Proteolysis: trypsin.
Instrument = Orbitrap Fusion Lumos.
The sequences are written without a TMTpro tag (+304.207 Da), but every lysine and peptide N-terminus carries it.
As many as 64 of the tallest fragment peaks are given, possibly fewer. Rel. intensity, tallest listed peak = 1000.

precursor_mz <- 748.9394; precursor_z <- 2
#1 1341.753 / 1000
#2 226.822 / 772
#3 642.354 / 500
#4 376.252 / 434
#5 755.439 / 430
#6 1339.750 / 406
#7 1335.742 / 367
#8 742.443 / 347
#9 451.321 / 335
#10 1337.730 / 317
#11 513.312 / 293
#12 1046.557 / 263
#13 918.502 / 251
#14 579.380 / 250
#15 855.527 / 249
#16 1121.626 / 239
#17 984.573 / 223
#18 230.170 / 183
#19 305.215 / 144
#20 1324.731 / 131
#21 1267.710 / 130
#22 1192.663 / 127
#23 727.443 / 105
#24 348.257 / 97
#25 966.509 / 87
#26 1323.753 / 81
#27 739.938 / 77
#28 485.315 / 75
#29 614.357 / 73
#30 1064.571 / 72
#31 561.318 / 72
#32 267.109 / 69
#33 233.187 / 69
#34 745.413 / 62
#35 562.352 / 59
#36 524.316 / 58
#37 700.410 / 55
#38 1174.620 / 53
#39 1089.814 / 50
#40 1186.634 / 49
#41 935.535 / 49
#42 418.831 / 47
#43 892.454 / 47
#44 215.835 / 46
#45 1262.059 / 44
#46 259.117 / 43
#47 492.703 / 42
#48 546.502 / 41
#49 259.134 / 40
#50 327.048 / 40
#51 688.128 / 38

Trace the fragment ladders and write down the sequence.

The precursor's neutral mass is 1495.864 Da, given m/z 748.9394 and charge 2+.

The y series is read from the C-terminus and starts from water plus a proton (19.018):
y1 451.321: +432.303 = K(+304.21)
y2 579.380: +128.059 = Q
y3 742.443: +163.063 = Y
y4 855.527: +113.084 = L/I
y5 984.573: +129.046 = E
y6 1121.626: +137.053 = H
Step from the last y ion to MH+: 375.25 = A with the terminal +304.21

b ladder, starting at 1.007 for a proton, read from the N-terminus:
b1 376.252: +375.245 = A with the terminal +304.21
b2 513.312: +137.060 = H
b3 642.354: +129.042 = E
b4 755.439: +113.085 = L/I
b5 918.502: +163.063 = Y
b6 1046.557: +128.055 = Q
MH+ minus water minus the last b ion: 432.30 = K(+304.21)

AHELYQK matches; calculated mass 1495.864 Da. Note that the steps do not separate L from I.

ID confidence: 0.99
Explained peaks: {"internal HE": 267.109, "whole tag": 305.215, "a1": 348.257, "b1": 376.252, "y1": 451.321, "a2": 485.315, "b2": 513.312, "y6^2": 561.318, "y2-NH3": 562.352, "y2": 579.380, "a3": 614.357, "b3": 642.354, "a4": 727.443, "p-H2O^2": 739.938, "y3": 742.443, "b4": 755.439, "y4": 855.527, "b5": 918.502, "y5": 984.573, "b6": 1046.557, "y6": 1121.626}